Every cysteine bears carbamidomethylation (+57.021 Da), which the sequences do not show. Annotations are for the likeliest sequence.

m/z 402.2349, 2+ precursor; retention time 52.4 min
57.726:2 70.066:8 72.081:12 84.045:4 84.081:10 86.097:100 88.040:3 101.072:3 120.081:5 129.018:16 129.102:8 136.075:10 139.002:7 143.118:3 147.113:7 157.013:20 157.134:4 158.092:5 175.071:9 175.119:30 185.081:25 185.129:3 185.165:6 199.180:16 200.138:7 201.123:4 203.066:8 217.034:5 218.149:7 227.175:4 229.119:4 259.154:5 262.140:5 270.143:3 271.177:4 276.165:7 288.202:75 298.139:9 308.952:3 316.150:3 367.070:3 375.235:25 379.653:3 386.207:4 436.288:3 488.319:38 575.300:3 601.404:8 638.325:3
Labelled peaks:
- L/I immonium, 86.097
- y4, 488.319
- y1, 175.119
- y3, 375.235
- int(IL-28), 199.180
- V immonium, 72.081
- a2, 175.071
- b3-18, 298.139
- y5, 601.404
- b2, 203.066
- y2, 276.165
- y1-17, 158.092
- int(SI), 201.123
- int(IL), 227.175
- a1, 88.040
- b3, 316.150
Match: DSILVTR
P(correct): 99%
Mass error: +0.5 ppm; Intensity explained: 50%; Protein match: Nucleotide-binding protein (BATR1942_15290, A0ABM5M1D5); Protein positions: 101-107; Protein's organism: Bacillus atrophaeus; Neutral mass: 802.455 Da; Stretches of unproven order: D1-S2

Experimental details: organism=Bacillus atrophaeus ATCC 9372. Sample details: strain: ATCC 9372; material: spores; extract: SDS-PAGE single band, trypsin digest. Protein cleavage by trypsin. Analysis was carried out on Q Exactive HF.